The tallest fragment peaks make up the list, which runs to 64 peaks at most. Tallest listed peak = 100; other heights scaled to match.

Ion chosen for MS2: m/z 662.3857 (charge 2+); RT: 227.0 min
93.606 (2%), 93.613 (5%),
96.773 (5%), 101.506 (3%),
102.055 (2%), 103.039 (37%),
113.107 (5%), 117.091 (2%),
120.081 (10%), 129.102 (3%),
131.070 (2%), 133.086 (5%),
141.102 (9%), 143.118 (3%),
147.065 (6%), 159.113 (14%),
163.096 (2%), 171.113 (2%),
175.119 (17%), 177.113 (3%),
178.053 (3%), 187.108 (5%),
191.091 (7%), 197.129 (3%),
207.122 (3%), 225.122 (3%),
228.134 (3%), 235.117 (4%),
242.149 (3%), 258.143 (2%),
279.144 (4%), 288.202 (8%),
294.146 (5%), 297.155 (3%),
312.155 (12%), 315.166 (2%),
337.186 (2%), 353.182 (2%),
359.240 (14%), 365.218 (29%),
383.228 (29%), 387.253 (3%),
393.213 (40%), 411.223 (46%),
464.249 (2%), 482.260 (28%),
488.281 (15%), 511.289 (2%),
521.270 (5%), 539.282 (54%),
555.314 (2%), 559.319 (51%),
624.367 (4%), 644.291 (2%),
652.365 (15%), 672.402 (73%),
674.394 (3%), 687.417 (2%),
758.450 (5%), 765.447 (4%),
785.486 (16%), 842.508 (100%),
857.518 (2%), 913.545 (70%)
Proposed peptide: [Gln->pyro-Glu]-QLSVAGLIAEAIR (0.99)
Formula: C59H102N16O18 | Mass error: +0.8 ppm | Order taken from the database: Q1-L2
Annotated peaks:
102.055 immonium E
143.118 internal VA-CO
159.113 internal SV-CO
171.113 internal VA
175.119 y(1)
187.108 internal SV
197.129 a(2)
225.122 b(2)
228.134 internal VAG
242.149 internal AGL
258.143 internal SVA
288.202 y(2)
294.146 b(3)-H2O
312.155 b(3)
315.166 internal SVAG
359.240 y(3)
383.228 a(4)
393.213 b(4)-H2O
411.223 b(4)
464.249 b(5)-H2O
482.260 b(5)
488.281 y(4)
511.289 a(6)
521.270 b(6)-H2O
539.282 b(6)
559.319 y(5)
624.367 a(7)
652.365 b(7)
672.402 y(6)
765.447 b(8)
785.486 y(7)
842.508 y(8)
913.545 y(9)

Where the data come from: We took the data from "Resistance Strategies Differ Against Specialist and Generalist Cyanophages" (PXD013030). Sample details: organism: Synechococcus; treatment: cyanophage infection. The proteins were cleaved with trypsin. The peptide ions were fragmented by HCD; the mass spectrometer was Q Exactive.